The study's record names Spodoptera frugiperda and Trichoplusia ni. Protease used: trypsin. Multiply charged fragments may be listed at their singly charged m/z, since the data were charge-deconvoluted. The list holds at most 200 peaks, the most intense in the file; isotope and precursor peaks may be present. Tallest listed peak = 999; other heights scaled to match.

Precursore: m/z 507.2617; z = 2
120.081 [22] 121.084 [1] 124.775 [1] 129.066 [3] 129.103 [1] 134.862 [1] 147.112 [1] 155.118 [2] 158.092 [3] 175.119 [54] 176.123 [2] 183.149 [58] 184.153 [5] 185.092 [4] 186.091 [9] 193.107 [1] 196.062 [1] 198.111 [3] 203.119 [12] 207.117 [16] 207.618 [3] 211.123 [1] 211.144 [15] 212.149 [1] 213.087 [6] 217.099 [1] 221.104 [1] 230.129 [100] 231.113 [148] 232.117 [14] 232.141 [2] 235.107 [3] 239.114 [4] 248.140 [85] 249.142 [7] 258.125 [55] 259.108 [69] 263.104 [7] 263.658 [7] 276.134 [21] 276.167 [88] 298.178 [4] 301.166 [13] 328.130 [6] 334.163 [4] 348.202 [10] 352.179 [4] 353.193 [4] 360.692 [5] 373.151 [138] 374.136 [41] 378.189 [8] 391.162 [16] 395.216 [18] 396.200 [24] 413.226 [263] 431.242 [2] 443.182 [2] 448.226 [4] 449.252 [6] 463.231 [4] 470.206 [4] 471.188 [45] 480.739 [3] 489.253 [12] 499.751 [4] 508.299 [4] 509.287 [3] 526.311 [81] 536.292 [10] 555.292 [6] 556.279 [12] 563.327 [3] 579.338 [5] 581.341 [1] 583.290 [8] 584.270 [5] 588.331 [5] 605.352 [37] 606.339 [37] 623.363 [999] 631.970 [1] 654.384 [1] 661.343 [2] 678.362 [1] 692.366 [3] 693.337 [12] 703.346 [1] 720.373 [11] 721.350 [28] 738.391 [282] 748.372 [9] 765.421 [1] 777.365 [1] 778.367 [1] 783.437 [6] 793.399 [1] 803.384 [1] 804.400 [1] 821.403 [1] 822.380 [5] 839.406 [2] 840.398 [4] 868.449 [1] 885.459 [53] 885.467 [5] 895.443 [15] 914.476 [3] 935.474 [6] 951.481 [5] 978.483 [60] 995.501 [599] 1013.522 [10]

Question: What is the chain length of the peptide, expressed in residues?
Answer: It has 8 residues.

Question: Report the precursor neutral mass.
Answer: 1012.509 Da, which is the difference m/z − 1.00728 multiplied by 2.

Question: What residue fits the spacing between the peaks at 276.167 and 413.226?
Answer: Gap of 137.059 observed, consistent with residue mass 137.059 for histidine (H).

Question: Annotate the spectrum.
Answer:
m/z 175.119: y1
m/z 276.167: y2
m/z 413.226: y3
m/z 526.311: y4
m/z 263.658: y4^2
m/z 623.363: y5
m/z 738.391: y6
m/z 885.459: y7
m/z 276.134: b2
m/z 391.162: b3
m/z 839.406: b7
m/z 158.092: y1-NH3
m/z 395.216: y3-H2O
m/z 396.200: y3-NH3
m/z 508.299: y4-H2O
m/z 509.287: y4-NH3
m/z 605.352: y5-H2O
m/z 606.339: y5-NH3
m/z 720.373: y6-H2O
m/z 360.692: y6-H2O^2
m/z 258.125: b2-H2O
m/z 259.108: b2-NH3
m/z 373.151: b3-H2O
m/z 374.136: b3-NH3
m/z 470.206: b4-H2O
m/z 471.188: b4-NH3
m/z 583.290: b5-H2O
m/z 584.270: b5-NH3
m/z 821.403: b7-H2O
m/z 822.380: b7-NH3
m/z 248.140: a2
m/z 1013.522: prec
m/z 183.149: PI-CO internal
m/z 185.092: DP-CO internal
m/z 211.144: PI internal
m/z 213.087: DP internal
m/z 221.104: HT-H2O internal
m/z 235.107: FD-CO internal
m/z 239.114: HT internal
m/z 263.104: FD internal
m/z 348.202: PIH internal
m/z 449.252: PIHT internal
m/z 463.231: DPIH internal
m/z 120.081: Imm-F
m/z 121.084: Imm-F M+1
m/z 176.123: y1 M+1
m/z 184.153: PI-CO internal M+1
m/z 212.149: PI internal M+1
m/z 249.142: a2 M+1

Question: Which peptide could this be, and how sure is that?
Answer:
* QFDPIHTR (0.99)

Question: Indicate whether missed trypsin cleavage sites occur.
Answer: None present.

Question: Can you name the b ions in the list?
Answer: b2, b3 and b7.

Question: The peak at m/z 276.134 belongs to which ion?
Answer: The identity of the m/z 276.134 peak is b2: the first 2 residues (QF), charge 1+.